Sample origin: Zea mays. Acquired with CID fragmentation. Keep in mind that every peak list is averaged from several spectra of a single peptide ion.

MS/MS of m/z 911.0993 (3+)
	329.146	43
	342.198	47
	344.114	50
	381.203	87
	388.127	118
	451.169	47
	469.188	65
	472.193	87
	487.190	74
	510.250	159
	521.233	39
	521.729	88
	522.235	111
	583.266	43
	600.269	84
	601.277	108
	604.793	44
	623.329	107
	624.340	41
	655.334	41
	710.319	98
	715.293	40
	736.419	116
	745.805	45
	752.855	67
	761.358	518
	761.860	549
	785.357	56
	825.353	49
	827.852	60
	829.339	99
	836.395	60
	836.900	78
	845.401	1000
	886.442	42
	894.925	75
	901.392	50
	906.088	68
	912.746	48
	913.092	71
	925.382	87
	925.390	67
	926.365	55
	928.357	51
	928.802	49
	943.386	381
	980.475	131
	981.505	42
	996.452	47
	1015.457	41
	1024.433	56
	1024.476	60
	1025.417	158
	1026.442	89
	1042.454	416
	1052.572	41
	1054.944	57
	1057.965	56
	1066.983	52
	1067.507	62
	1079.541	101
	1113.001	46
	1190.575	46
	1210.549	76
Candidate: EEEVLDNNVPAPTDEVDELIESFK (confident, 99%)
Modifications: none; Molecular formula: C118H183N27O47; Calculated monoisotopic mass: 2730.2760 Da; Explained intensity: 73%; Bonds covered: 15 of 23; Stretches of unproven order: P10-A11, P12-D14, D17-E18, S22-K24
Marked peaks: 381.203 y3; 510.250 y4; 623.329 y5; 736.419 y6; 980.475 y8; 1079.541 y9; 604.793 y10++; 761.358 y13++; 845.401 y15++; 894.925 y16++; 388.127 b3; 487.190 b4; 600.269 b5; 715.293 b6; 829.339 b7; 943.386 b8; 1042.454 b9; 1210.549 b11; 1190.575 y10-H2O; 752.855 y13-NH3++; 836.395 y15-H2O++; 836.900 y15-NH3++; 886.442 y16-NH3++; 1057.965 y19-NH3++; 469.188 b4-H2O; 925.390 b8-H2O; 926.365 b8-NH3; 1024.433 b9-H2O; 1025.417 b9-NH3; 342.198 internal-EVL; 344.114 internal-DNN; 624.340 y5 13C; 761.860 y13++ 13C